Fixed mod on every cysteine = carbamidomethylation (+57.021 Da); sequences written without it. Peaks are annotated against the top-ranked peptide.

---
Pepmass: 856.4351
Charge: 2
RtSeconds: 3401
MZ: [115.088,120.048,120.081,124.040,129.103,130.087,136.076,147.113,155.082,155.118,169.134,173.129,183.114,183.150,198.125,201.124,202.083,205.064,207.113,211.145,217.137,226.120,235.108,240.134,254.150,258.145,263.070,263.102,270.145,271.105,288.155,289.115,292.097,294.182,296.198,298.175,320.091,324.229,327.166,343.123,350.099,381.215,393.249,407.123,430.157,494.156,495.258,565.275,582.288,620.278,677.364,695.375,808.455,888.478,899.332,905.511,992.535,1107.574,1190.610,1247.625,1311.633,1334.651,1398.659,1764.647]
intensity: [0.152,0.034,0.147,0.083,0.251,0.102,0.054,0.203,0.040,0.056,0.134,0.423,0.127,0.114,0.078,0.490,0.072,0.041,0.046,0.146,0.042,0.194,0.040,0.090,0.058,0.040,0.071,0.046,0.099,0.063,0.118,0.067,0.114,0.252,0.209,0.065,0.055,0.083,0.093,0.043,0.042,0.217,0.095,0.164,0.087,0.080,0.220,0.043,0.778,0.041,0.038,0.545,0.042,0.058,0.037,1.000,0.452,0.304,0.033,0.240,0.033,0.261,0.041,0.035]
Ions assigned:
147.113 → y1
294.182 → y2
381.215 → y3
495.258 → y4
582.288 → y5
695.375 → y6
808.455 → y7
905.511 → y8
992.535 → y9
1107.574 → y10
1311.633 → y12
1398.659 → y13
201.124 → b2
129.103 → y1-H2O
130.087 → y1-NH3
677.364 → y6-H2O
888.478 → y8-NH3
1190.610 → y11-CH4SO
1247.625 → y12-CH4SO
183.114 → b2-H2O
296.198 → b3-H2O
173.129 → a2
183.150 → internal-PI-CO
202.083 → internal-SN
205.064 → internal-GM[Oxidation]
207.113 → internal-SF-CO
211.145 → internal-PI
235.108 → internal-SF
240.134 → internal-LSG-H2O
258.145 → internal-LSG
263.070 → internal-M[Oxidation]D
270.145 → internal-SLS-H2O
271.105 → internal-SNS-H2O
288.155 → internal-SLS
289.115 → internal-SNS
292.097 → internal-SGM[Oxidation]
298.175 → internal-SPI
320.091 → internal-GM[Oxidation]D
324.229 → internal-PIL
350.099 → internal-M[Oxidation]DS
407.123 → internal-SGM[Oxidation]D
120.081 → immonium F
Candidate sequences:
#1 LSLSGM[Oxidation]DSPILSNSFK - very strong, 99%
Modifications: oxidation on M6 | Chemical formula: C74H122N18O26S | Mass error: +3.4 ppm | Explained intensity: 81% | Bond coverage: 13 of 15 | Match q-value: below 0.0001 | Order not fixed by the main ion series: L1-S2, G5-M6

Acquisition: The sample: material: cell pellet. Digested with trypsin. The instrument used was Q Exactive.